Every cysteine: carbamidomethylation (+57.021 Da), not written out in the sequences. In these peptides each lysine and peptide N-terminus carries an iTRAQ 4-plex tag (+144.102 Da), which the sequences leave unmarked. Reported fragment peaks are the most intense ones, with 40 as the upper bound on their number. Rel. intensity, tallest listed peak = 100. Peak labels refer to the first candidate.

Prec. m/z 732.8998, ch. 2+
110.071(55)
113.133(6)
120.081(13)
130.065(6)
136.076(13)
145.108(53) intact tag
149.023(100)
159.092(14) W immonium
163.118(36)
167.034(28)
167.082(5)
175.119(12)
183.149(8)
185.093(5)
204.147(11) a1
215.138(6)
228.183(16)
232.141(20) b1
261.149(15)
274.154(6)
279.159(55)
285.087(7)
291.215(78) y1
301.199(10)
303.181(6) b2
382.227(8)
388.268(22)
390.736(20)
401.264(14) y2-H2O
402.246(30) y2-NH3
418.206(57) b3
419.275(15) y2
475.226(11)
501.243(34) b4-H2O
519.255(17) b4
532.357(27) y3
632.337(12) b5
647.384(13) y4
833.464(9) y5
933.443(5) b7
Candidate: SADTLWDIQK (99%)
Elemental formula: C60[13C]6H105N15[15N]2O20
Precursor mass error: -0.9 ppm
Matched intensity: 47%
Cleavages seen: 9 of 9
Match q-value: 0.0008
Organism: Homo sapiens

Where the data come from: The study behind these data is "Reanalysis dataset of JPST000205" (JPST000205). This one is from Homo sapiens. Experimental condition: strain: HCT116; material: cells; health: colorectal cancer; itraq mix: metastatic clone (116, 117) vs non-metastatic parent clone (114, 115). For digestion, trypsin was used. Instrument: LTQ Orbitrap Velos.